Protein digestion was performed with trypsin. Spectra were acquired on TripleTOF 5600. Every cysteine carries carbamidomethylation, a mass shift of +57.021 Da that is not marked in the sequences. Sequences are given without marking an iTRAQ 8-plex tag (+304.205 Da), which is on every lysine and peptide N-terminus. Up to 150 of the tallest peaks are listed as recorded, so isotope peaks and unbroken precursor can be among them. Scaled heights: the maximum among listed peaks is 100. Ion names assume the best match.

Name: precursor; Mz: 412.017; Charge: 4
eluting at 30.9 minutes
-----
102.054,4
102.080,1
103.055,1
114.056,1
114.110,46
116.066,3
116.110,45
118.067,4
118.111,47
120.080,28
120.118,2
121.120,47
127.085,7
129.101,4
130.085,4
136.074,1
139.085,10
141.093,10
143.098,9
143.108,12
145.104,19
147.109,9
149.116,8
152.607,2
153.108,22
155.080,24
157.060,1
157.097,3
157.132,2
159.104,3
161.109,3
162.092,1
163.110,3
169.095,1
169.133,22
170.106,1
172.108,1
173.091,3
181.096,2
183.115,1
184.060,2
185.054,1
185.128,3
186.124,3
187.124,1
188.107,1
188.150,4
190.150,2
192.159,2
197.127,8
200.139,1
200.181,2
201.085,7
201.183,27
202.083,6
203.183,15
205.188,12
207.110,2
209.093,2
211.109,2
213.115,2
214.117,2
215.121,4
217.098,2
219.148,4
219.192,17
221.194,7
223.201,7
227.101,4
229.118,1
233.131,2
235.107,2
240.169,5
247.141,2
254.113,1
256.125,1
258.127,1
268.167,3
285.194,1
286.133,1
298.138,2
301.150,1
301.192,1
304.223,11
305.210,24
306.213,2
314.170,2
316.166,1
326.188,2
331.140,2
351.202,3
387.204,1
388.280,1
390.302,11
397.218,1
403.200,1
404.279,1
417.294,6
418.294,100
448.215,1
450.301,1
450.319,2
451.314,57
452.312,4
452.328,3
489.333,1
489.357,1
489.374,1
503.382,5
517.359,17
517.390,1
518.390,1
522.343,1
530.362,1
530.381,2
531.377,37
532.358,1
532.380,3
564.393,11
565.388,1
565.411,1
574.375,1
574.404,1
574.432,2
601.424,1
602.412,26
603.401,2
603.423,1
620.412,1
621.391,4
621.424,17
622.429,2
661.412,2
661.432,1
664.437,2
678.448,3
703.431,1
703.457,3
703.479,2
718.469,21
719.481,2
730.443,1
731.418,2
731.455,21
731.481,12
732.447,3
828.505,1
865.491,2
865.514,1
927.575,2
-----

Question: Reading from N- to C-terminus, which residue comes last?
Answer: Lysine, K.

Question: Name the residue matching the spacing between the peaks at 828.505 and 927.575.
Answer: Taking the difference yields 99.070, in agreement with valine (V), residue mass 99.068.

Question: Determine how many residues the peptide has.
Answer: It has 10 residues.

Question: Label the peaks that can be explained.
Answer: 418.294 [b1]; 451.314 [y1]; 118.111 [reporter]; 121.120 [reporter]; 114.110 [reporter]; 116.110 [reporter]; 531.377 [b2]; 602.412 [b3]; 305.210 [tag ion]; 731.455 [b4]; 718.469 [y4]; 621.424 [y3]; 564.393 [y2]; 390.302 [a1]; 503.382 [a2]; 102.054 [E immonium]; 532.380 [b2 isotope]; 351.202 [internal PVPG]; 703.457 [a4]; 927.575 [b6]; 298.138 [internal AEP]; 622.429 [y3 isotope]; 120.118 [reporter]; 314.170 [internal LAE]; 306.213 [tag ion isotope]; 828.505 [b5]

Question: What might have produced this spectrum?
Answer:
- LLAEPVPGIK [very high, 99%]

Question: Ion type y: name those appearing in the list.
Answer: y1, y2, y3 and y4.

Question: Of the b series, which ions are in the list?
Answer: b1, b2, b3, b4, b5 and b6.

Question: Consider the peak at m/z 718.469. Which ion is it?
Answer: Assignment for m/z 718.469: y4, i.e. the last 4 residues (PGIK), charge 1+.

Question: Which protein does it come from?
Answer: Ubiquitin conjugating enzyme E2 N (UBE2N, A0ABI7ZMK5), residues 25 to 34.